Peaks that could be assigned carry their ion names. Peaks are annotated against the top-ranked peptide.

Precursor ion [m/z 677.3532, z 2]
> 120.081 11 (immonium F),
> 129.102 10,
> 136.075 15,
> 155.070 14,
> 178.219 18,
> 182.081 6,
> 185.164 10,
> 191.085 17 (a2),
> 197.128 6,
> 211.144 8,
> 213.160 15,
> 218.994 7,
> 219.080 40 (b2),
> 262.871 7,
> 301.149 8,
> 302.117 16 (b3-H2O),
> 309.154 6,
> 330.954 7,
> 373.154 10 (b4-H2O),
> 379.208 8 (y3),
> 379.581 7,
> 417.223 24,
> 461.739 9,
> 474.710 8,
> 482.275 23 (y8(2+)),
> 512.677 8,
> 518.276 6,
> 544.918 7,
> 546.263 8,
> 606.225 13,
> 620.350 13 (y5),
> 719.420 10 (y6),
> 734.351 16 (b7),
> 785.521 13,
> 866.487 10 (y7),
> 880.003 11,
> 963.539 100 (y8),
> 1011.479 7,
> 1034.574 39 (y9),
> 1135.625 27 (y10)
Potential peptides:
  M(+15.99)ATAPFVQIGRF, confident
Modifications: oxidation on M1
Elemental formula: C62H96N16O16S
Mass error: +0.6 ppm
Matched intensity: 57%
Bonds covered: 7 of 11
Protein: Transmembrane protein 43 (TMEM43, Q9BTV4)
Protein positions: 179-190
Precursor neutral mass: 1352.692 Da
Stretches of unproven order: M1-A2, Q8-I9, G10-F12

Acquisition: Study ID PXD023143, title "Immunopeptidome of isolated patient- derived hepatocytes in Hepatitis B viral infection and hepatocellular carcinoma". The specimen is from Homo sapiens. The peptides went into the measurement without being digested by a protease. Instrument: Orbitrap Fusion Lumos (fragmentation by HCD).